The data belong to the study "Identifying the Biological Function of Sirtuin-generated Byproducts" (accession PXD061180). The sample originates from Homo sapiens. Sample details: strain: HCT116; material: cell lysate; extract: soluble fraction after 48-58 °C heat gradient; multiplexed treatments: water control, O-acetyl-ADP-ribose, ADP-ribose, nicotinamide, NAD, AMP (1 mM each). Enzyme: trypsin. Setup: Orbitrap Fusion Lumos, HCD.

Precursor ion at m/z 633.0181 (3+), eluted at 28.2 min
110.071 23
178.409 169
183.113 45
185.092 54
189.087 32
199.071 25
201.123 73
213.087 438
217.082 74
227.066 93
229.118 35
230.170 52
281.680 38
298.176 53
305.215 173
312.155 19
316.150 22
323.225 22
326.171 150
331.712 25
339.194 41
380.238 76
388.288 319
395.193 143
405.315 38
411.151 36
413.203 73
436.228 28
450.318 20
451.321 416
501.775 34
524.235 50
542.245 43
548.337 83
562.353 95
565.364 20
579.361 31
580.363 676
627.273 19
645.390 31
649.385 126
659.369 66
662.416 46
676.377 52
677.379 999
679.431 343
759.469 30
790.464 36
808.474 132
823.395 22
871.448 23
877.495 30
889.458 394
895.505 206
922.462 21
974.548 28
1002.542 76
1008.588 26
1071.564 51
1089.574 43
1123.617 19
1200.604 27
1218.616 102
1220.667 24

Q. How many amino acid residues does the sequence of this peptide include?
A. 11 amino acid residues.

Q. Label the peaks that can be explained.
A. 451.32 y1 +K(tmtpro), 580.36 y2 +E, 679.43 y3 +V, 808.47 y4 +E, 895.51 y5 +S, 1008.59 y6 +L, 1123.62 y7 +D, 1220.67 y8 +P, 677.38 b3 +(ac)-SDK(tmtpro), 339.19 b3(2+), 889.46 b5 +PD, 1002.54 b6 +L, 501.78 b6(2+), 1089.57 b7 +S, 1218.62 b8 +E, 562.35 y2-H2O, 281.68 y2-H2O(2+), 790.46 y4-H2O, 877.50 y5-H2O, 227.07 b2-H2O, 659.37 b3-H2O, 871.45 b5-H2O, 436.23 b5-H2O(2+), 1071.56 b7-H2O, 1200.60 b8-H2O, 217.08 a2, 649.39 a3, 974.55 a6, 183.11 internal LS-H2O, 185.09 internal PD-CO, 201.12 internal LS, 213.09 internal PD, 229.12 internal DL, 316.15 internal DLS, 326.17 internal PDL, 413.20 internal PDLS, 542.25 internal PDLSE, 548.34 internal DK(tmtpro), 645.39 internal DK(tmtpro)P, 305.22 tag ion

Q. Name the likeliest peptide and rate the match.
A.
1. (ac)-SDK(tmtpro)PDLSEVEK(tmtpro) (99%)

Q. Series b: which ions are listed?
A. b3, b5, b6, b7 and b8.